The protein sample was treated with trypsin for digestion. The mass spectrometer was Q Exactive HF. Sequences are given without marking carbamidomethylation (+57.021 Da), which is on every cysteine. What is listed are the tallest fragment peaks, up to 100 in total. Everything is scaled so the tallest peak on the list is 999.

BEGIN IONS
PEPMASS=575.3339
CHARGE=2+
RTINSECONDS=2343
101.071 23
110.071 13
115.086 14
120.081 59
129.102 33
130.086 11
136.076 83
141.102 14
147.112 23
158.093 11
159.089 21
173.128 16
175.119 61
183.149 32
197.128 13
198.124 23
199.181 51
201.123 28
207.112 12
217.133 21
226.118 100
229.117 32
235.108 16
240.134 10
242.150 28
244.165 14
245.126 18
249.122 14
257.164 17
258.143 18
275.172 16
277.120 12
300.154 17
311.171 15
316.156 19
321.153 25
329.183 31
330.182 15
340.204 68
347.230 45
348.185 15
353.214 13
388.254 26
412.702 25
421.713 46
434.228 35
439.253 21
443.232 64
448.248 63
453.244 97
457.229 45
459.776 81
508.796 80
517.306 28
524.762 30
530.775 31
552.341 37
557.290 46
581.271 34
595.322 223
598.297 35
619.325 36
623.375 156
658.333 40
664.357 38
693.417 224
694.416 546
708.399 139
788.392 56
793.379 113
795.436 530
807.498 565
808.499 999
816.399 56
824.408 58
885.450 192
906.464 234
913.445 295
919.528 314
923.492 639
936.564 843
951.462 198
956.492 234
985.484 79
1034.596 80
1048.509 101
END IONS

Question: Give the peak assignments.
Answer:
101.071 → Q immonium
120.081 → F immonium
158.093 → y1-17
175.119 → y1
199.181 → a2
245.126 → y2-17
311.171 → internal LQS-18
329.183 → internal LQS
448.248 → y4
453.244 → y8-18^2
595.322 → y5
708.399 → y6
795.436 → y7
906.464 → y8-17
923.492 → y8

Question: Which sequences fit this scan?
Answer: LLQSLFSVSR (0.99)

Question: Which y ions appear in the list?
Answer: y1, y4, y5, y6, y7 and y8.

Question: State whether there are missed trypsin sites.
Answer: The peptide contains none.